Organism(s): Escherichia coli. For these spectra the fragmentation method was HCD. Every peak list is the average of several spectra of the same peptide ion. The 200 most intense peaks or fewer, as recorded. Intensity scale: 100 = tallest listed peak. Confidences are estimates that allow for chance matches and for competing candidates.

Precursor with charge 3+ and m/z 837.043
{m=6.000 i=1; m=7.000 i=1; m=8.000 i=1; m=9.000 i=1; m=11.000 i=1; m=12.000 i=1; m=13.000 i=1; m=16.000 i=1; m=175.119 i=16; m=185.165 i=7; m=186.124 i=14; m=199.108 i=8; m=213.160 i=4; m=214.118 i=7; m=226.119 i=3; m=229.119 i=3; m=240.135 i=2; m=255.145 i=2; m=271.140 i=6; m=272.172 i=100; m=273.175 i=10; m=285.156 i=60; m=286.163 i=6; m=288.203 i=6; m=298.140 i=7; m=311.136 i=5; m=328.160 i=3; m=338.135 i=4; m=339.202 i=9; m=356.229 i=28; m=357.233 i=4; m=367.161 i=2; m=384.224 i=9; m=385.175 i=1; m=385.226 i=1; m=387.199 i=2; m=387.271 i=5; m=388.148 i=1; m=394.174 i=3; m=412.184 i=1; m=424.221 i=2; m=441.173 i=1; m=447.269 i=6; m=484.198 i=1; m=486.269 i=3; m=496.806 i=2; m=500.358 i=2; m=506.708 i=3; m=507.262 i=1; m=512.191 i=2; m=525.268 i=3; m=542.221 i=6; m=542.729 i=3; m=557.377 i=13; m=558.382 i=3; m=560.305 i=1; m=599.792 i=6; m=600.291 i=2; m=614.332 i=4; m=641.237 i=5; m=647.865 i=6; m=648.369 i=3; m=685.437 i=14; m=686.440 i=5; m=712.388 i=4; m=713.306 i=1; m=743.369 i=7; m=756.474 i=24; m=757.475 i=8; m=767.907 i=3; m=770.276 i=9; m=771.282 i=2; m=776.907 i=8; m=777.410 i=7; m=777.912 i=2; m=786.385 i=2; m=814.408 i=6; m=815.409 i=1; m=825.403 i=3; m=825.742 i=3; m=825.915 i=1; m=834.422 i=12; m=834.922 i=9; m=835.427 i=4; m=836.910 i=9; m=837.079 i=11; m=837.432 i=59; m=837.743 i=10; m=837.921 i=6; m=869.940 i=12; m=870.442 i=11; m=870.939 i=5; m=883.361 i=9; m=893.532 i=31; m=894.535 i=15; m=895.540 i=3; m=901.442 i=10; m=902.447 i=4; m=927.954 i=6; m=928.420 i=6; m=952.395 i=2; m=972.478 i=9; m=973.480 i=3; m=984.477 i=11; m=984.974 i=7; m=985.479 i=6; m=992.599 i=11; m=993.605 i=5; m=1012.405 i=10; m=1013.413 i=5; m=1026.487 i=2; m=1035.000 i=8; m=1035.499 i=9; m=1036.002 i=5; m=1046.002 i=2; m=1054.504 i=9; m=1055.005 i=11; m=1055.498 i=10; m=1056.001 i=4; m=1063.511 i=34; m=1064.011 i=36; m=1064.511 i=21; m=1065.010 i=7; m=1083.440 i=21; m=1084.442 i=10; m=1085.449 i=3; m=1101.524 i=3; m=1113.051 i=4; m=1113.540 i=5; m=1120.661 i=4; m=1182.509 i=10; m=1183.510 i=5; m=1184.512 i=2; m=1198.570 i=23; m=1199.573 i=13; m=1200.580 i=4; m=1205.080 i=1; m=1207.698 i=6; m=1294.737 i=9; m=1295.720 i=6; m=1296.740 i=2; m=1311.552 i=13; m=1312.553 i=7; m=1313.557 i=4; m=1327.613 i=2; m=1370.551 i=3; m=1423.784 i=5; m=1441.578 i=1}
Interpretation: MDQHEEIEAVEPEASAEQVDPR 0.99
PTMs: none
Formula: C103H161N29O42S
Bonds covered: 18 of 21
Protein: Protein GrpE (grpE, P09372)
Residues: 19-40
Interpreted peaks:
ion	m/z
y1	175.12
y2-17	255.15
y2	272.17
y2+i	273.18
internal PEA	298.14
internal PEAS	385.18
y3	387.20
a4	484.20
y4	486.27
b8(2+)	506.71
b4	512.19
b9(2+)	542.22
b9(2+)+i	542.73
y11(2+)	599.79
y11(2+)+i	600.29
y5	614.33
b5	641.24
y6	743.37
b6	770.28
b6+i	771.28
y7	814.41
y7+i	815.41
b7	883.36
y8	901.44
y8+i	902.45
y9	972.48
y9+i	973.48
b8	1012.41
b8+i	1013.41
b9	1083.44
b9+i	1084.44
b9+2i	1085.45
y10	1101.52
b10	1182.51
b10+i	1183.51
b10+2i	1184.51
y11	1198.57
y11+i	1199.57
y11+2i	1200.58
b11	1311.55
b11+i	1312.55
b11+2i	1313.56
y12	1327.61